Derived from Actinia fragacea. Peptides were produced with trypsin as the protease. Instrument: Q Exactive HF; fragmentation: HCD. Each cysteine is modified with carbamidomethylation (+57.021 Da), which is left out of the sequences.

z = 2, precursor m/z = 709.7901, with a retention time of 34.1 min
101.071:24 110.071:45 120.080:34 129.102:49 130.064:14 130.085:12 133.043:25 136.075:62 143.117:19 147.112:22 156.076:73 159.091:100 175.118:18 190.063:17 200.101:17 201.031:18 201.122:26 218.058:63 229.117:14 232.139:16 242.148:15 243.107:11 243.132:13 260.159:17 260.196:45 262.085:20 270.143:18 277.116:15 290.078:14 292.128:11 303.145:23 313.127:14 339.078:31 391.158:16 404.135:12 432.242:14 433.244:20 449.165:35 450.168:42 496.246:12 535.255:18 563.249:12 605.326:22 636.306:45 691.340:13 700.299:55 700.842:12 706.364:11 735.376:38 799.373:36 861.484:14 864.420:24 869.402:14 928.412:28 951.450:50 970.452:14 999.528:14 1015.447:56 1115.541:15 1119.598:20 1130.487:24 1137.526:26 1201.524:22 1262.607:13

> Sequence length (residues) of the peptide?
It contains 12 residues.

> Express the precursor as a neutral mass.
1417.566 Da, from (m/z − 1.00728) × 2.

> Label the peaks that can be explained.
175.118 (y1 +R), 232.139 (y2 +G), 496.246 (y4 +TY), 700.299 (y6 +GM(+15.99)), 799.373 (y7 +V), 928.412 (y8 +E), 1015.447 (y9 +S), 1201.524 (y10 +W), 218.058 (b2 +GC), 404.135 (b3 +W), 636.306 (y6-CH4SO), 735.376 (y7-CH4SO), 864.420 (y8-CH4SO), 951.450 (y9-CH4SO), 1137.526 (y10-CH4SO), 190.063 (a2), 133.043 (immonium C(cam)), 136.075 (immonium Y), 159.091 (immonium W)

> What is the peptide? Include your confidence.
GCWSEVGM(+15.99)TYGR
Confidence in the match: near certain

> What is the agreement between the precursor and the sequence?
The error is -6.9 ppm relative to the theoretical m/z of 709.7950.